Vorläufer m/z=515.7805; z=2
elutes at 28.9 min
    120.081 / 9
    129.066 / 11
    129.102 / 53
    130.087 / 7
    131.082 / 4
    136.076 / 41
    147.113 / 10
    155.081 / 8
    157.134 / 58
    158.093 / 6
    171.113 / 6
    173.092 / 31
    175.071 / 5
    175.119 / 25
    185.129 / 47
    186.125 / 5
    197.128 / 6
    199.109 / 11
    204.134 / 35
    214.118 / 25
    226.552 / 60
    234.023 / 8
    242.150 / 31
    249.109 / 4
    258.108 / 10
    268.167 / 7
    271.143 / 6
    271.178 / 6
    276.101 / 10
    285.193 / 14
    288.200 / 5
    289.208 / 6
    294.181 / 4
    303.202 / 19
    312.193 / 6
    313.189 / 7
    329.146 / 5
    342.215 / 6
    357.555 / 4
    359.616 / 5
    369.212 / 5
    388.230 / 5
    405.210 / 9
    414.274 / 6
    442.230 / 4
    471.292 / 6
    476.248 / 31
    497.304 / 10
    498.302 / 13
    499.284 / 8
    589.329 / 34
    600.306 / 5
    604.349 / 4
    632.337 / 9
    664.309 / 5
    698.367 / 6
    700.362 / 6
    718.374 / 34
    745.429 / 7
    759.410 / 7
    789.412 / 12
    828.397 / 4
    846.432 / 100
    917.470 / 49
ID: LAGAEIARTE
Estimated confidence: 99%
Intensity explained: 46%
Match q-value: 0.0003
Protein: Small ribosomal subunit protein uS3 (rpsC, H9UD91)
Protein's organism: Fervidobacterium pennivorans
Observed mass: 1029.546 Da
Stretches of unproven order: T9-E10
Fragment ions:
    120.081 / 9 "?"
    129.066 / 11 "int AG"
    129.102 / 53 "?"
    130.087 / 7 "?"
    131.082 / 4 "?"
    136.076 / 41 "?"
    147.113 / 10 "?"
    155.081 / 8 "?"
    157.134 / 58 "a2"
    158.093 / 6 "?"
    171.113 / 6 "?"
    173.092 / 31 "?"
    175.071 / 5 "?"
    175.119 / 25 "?"
    185.129 / 47 "b2"
    186.125 / 5 "?"
    197.128 / 6 "?"
    199.109 / 11 "?"
    204.134 / 35 "?"
    214.118 / 25 "?"
    226.552 / 60 "?"
    234.023 / 8 "?"
    242.150 / 31 "b3"
    249.109 / 4 "y2"
    258.108 / 10 "int GAE"
    268.167 / 7 "?"
    271.143 / 6 "?"
    271.178 / 6 "?"
    276.101 / 10 "?"
    285.193 / 14 "a4"
    288.200 / 5 "?"
    289.208 / 6 "?"
    294.181 / 4 "?"
    303.202 / 19 "?"
    312.193 / 6 "?"
    313.189 / 7 "b4"
    329.146 / 5 "int AGAE"
    342.215 / 6 "?"
    357.555 / 4 "?"
    359.616 / 5 "?"
    369.212 / 5 "?"
    388.230 / 5 "?"
    405.210 / 9 "y3"
    414.274 / 6 "?"
    442.230 / 4 "b5"
    471.292 / 6 "?"
    476.248 / 31 "y4"
    497.304 / 10 "?"
    498.302 / 13 "?"
    499.284 / 8 "?"
    589.329 / 34 "y5"
    600.306 / 5 "?"
    604.349 / 4 "?"
    632.337 / 9 "?"
    664.309 / 5 "?"
    698.367 / 6 "?"
    700.362 / 6 "y6-18"
    718.374 / 34 "y6"
    745.429 / 7 "?"
    759.410 / 7 "?"
    789.412 / 12 "y7"
    828.397 / 4 "?"
    846.432 / 100 "y8"
    917.470 / 49 "y9"

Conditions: Sample origin: Fervidobacterium pennivorans DSM 9078. Sample details: strain: DSM 9078; genome: CP003260. For digestion, trypsin was used. Spectra were acquired on Orbitrap Exploris 480.